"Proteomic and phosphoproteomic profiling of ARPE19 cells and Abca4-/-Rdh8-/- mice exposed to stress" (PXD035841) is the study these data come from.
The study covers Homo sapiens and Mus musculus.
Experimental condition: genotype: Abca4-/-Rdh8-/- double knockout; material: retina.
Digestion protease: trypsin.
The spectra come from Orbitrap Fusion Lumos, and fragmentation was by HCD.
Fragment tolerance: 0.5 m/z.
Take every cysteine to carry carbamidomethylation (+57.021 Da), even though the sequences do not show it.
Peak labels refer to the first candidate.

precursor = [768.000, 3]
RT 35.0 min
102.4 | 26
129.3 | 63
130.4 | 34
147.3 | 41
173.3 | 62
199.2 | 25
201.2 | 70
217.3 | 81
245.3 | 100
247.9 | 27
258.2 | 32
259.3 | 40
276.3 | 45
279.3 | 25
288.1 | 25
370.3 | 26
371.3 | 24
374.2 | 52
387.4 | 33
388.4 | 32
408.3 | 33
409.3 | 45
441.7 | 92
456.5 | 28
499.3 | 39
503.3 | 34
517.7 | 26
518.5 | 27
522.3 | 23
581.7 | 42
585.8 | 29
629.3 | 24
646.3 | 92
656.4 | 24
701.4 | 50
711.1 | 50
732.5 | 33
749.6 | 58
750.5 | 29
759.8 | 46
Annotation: y4 (456.5), y6 (656.4), y14^2 (749.6), y18^3 (629.3), b2 (201.2), b3 (288.1), b14^2 (711.1)
Peptide: AESESDGQAEETADPQSLHSGR isolated at M+1
Confidence: 0.55
Other contenders: AESESDGQAEETADPQ(+0.98)SLHSGR [0.15]